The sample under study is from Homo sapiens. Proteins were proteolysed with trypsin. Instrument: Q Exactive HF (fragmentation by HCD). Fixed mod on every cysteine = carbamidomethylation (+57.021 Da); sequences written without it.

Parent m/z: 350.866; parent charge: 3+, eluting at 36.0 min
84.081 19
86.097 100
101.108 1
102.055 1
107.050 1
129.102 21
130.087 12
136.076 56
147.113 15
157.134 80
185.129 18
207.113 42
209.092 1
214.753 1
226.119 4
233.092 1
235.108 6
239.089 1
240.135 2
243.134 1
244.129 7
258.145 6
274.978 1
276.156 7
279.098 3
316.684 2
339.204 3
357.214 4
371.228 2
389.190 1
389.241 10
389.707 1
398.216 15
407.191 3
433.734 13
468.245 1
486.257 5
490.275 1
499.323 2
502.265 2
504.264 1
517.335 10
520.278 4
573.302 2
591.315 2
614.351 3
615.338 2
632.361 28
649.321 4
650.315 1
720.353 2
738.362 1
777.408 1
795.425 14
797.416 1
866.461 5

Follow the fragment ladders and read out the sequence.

For the precursor at m/z 350.866 in charge state 3+, the neutral mass is 1049.576 Da.

From a start of water plus a proton (19.018), the y ions read from the C-terminal end:
y1 147.113: +128.095 = K
y2 276.156: +129.043 = E
y3 389.241: +113.085 = L/I
y4 517.335: +128.094 = K
y5 632.361: +115.026 = D
y6 795.425: +163.064 = Y
y7 866.461: +71.036 = A
Gap from the last y ion to MH+: 184.12 = a gap that could be A + L/I

Result: (184.12 Da)AYDKLEK, incomplete where a mass is shown. Any L could be I.

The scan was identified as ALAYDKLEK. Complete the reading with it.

- AL: calculated 184.121, observed 184.12
Total: 1049.576 Da calculated, 1049.576 Da from the precursor.

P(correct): 0.99
Peak assignments:
84.081: imm K-NH3
86.097: imm L/I
101.108: imm K
102.055: imm E
129.102: y1-H2O
130.087: y1-NH3
136.076: imm Y
147.113: y1
157.134: a2
185.129: b2
207.113: int(AY-CO)
235.108: int(AY)
243.134: int(LE)
244.129: int(DK)
258.145: y2-H2O
276.156: y2
279.098: int(YD)
316.684: y5++
357.214: int(DKL)
371.228: y3-H2O
389.241: y3
389.707: y6-NH3++
398.216: y6++
407.191: int(YDK)
433.734: y7++
486.257: int(DKLE)
490.275: y8++
499.323: y4-H2O
517.335: y4
520.278: int(YDKL)
614.351: y5-H2O
615.338: y5-NH3
632.361: y5
777.408: y6-H2O
795.425: y6
866.461: y7